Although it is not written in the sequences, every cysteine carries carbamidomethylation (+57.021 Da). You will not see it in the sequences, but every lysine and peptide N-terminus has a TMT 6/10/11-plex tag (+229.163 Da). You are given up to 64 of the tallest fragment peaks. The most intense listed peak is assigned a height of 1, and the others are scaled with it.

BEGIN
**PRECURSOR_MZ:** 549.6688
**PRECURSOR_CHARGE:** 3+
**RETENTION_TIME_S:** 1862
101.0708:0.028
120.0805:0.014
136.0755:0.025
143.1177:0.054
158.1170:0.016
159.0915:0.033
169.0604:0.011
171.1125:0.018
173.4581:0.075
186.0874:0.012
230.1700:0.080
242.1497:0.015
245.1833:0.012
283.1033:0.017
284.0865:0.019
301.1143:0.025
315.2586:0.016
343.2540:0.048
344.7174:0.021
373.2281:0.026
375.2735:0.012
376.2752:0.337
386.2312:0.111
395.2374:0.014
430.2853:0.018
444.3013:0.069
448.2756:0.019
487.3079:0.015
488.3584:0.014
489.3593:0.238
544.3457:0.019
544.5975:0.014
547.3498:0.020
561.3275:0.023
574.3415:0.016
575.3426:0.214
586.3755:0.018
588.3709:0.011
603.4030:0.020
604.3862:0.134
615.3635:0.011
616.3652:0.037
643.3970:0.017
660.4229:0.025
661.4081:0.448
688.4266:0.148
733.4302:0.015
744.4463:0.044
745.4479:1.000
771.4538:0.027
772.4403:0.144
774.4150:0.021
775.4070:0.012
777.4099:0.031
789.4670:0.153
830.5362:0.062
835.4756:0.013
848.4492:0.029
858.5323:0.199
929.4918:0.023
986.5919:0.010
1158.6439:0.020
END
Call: ITMLGIQGDLK
Match probability: 99%
Mods: only the fixed ones; Elemental formula: C68[13C]8H133N15[15N]2O20S; Calculated monoisotopic mass: 1645.9843 Da; Precursor error: +0.2 ppm; Bond coverage: 10 of 10; Source protein: Tissue alpha-L-fucosidase (FUCA1, P04066); Residues: 421-431; Measured neutral mass: 1645.985 Da
Ions assigned: b5 (745.4479); y4 (661.4081); y1 (376.2752); y2 (489.3593); b3 (575.3426); b6 (858.5323); y5 (789.4670); b4 (688.4266); y5-NH3 (772.4403); y3 (604.3862); y5-H2O^2 (386.2312); tag ion (230.1700); b2 (444.3013); a6 (830.5362); internal-LG-CO (143.1177); b1 (343.2540); Q immonium (101.0708); y5-H2O (771.4538); internal-QGD (301.1143); b9 (1158.6439); a3 (547.3498); y3-H2O (586.3755); internal-LG (171.1125); y4-H2O (643.3970); a1 (315.2586); internal-IQ (242.1497); y5^2 (395.2374); internal-QG (186.0874); y2^2 (245.1833); b7 (986.5919)

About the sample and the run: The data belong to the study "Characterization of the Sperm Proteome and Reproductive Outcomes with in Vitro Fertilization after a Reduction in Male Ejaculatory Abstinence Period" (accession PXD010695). organism=Homo sapiens. Cleavage enzyme: trypsin. Spectra were recorded on Orbitrap Fusion using HCD fragmentation.